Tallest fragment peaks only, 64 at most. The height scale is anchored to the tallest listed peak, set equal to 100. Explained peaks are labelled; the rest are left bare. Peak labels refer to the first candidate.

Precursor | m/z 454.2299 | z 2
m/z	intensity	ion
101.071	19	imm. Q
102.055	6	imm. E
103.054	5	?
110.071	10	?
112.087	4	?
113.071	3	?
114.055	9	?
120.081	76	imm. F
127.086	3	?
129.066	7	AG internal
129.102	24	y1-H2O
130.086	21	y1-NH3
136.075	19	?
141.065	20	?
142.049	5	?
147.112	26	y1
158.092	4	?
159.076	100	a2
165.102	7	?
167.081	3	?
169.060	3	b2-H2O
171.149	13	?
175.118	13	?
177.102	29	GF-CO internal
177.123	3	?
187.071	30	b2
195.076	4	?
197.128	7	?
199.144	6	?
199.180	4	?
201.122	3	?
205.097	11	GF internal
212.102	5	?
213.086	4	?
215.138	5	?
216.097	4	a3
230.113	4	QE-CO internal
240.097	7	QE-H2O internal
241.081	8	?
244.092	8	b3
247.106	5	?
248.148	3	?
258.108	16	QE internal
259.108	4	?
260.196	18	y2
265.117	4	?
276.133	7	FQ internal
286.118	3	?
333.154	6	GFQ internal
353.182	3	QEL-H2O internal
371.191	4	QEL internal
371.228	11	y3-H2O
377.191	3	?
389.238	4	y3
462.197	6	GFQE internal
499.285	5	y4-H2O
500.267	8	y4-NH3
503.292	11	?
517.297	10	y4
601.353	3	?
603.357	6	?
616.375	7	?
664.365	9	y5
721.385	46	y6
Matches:
1. DAGFQELK | 99%
Chemical formula: C40H62N10O14
Theoretical neutral mass: 906.4447 Da
Mass error: +0.6 ppm
Matched intensity: 71%
Taxon: Brugia malayi
Precursor neutral mass: 906.445 Da
Residues the ladder does not order: D1-A2

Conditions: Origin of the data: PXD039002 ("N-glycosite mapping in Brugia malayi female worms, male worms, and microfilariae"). organism=Brugia malayi. Recorded for this sample: material: microfilariae; time: microfilariae; treatment: PNGase F deglycosylation in 18O water; extract: total tryptic peptides (no enrichment). The proteins were cleaved with trypsin. Which instrument and fragmentation? Q Exactive and HCD.